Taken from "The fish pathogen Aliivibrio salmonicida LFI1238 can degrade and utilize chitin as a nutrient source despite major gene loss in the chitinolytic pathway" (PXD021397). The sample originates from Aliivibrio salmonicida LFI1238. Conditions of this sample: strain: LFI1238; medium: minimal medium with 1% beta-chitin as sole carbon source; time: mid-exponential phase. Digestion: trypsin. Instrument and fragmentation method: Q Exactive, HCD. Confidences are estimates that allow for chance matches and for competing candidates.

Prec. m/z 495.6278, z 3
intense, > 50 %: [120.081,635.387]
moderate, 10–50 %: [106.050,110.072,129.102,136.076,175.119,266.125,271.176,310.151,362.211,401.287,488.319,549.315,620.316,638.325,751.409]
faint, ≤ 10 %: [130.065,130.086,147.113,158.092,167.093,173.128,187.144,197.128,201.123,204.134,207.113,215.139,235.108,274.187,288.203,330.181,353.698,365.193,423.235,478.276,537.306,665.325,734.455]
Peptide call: ATHLTNLVFSILR
Probability correct: 90%
Modifications: none
Chemical formula: C68H113N19O18
Precursor error: +7.0 ppm
Matched intensity: 71%
Bond coverage: 9 of 12
Taxon: Aliivibrio salmonicida
Observed mass: 1483.862 Da
Order not fixed by the main ion series: A1-H3, T5-N6
Peak assignments: 635.387 -> y5; 120.081 -> F immonium; 488.319 -> y4; 175.119 -> y1; 751.409 -> b7; 638.325 -> b6; 110.072 -> H immonium; 310.151 -> b3; 401.287 -> y3; 620.316 -> b6-18; 271.176 -> y2-17; 734.455 -> y6; 288.203 -> y2; 215.139 -> internal LT; 423.235 -> b4; 201.123 -> internal SI; 187.144 -> internal LT-28; 197.128 -> internal LT-18; 207.113 -> internal FS-28; 173.128 -> internal SI-28; 235.108 -> internal FS; 158.092 -> y1-17